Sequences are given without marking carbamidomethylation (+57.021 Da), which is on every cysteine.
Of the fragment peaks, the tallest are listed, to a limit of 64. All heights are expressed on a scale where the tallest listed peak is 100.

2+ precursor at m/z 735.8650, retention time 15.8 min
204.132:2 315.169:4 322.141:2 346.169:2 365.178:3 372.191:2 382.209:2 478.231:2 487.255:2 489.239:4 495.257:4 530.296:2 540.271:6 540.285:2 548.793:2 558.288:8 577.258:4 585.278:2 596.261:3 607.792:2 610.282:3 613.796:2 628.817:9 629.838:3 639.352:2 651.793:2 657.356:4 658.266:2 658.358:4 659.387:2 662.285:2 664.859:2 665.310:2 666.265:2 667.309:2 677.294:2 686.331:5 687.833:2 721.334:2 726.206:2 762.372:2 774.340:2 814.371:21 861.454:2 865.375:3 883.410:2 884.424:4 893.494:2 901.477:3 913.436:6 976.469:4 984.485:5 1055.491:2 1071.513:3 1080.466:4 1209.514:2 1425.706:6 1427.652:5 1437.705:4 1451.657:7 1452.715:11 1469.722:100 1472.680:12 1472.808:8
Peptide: no peptide assigned

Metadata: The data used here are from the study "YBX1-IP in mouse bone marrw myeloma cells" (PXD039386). The sample was taken from Mus musculus. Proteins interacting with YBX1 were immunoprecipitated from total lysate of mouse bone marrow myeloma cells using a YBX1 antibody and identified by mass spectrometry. Recorded for this sample: material: bone marrow myeloma cells; treatment: immunoprecipitation with anti-YBX1 antibody; extract: YBX1 immunoprecipitate, in-gel trypsin digest. Digestion enzyme: trypsin. Mass spectrometer: Q Exactive HF. Fragmentation method: CID.